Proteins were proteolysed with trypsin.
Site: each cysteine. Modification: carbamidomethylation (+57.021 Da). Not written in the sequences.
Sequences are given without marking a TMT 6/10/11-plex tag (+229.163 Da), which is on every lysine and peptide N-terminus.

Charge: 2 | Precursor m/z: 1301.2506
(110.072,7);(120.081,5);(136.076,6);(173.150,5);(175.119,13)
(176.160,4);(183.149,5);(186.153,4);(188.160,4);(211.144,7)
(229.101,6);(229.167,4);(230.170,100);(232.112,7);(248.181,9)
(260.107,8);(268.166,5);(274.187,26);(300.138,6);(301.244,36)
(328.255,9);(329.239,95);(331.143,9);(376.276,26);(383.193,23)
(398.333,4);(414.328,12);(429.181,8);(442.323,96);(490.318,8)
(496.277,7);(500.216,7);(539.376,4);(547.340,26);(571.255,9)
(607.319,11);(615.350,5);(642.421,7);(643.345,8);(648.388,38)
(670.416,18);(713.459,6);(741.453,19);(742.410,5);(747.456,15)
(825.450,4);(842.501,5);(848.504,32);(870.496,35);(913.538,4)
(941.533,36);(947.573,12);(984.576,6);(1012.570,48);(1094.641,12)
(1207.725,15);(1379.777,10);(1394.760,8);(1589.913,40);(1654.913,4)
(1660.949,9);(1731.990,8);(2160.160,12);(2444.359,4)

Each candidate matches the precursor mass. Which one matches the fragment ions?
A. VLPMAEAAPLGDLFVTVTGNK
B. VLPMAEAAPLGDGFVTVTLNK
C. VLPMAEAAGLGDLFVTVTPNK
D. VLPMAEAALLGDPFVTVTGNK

A = VLPMAEAAPLGDLFVTVTGNK. The counts of b and y ions that match are 24 for A, 17 for B, 14 for C and 21 for D.

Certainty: 0.99
Assigned peaks:
ion	m/z
F immonium	120.081
internal-LP-CO	183.149
internal-LP	211.144
internal-PM	229.101
whole tag	230.170
internal-PLG	268.166
internal-PMA	300.138
a1	301.244
b1	329.239
y1	376.276
internal-PLGD	383.193
a2	414.328
internal-PMAE	429.181
b2	442.323
y2	490.318
internal-PLGDL	496.277
internal-PMAEA	500.216
b3	539.376
y3	547.340
internal-PMAEAA	571.255
a4	642.421
internal-PLGDLF	643.345
y4	648.388
b4	670.416
a5	713.459
b5	741.453
y5	747.456
a6	842.501
y6	848.504
b6	870.496
a7	913.538
b7	941.533
y7	947.573
a8	984.576
b8	1012.570
y8	1094.641
y9	1207.725
y11	1379.777
b12	1394.760
y13	1589.913
b14	1654.913
y14	1660.949
y15	1731.990
y19	2160.160